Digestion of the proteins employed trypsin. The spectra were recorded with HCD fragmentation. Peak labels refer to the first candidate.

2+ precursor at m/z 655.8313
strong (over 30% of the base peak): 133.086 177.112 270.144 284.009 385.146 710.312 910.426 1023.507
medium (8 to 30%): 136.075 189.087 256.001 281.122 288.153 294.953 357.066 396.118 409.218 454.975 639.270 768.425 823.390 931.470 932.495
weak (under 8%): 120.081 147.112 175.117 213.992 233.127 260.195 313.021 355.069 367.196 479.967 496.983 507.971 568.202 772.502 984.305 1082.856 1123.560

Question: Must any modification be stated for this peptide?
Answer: No modification to report.

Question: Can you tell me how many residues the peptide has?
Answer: Length: 12 residues.

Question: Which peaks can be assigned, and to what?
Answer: {"y1": 175.12, "y3": 409.22, "y5": 639.27, "y6": 710.31, "y7": 823.39, "y8": 910.43, "y9": 1023.51, "b2": 189.09, "b3": 288.15, "b3-18": 270.14, "immonium F": 120.08}

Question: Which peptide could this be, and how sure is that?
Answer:
1) TSVLSLADDSFR [99%]

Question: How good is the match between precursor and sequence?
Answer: Compared with the calculated m/z (655.8330), the error amounts to -2.6 ppm.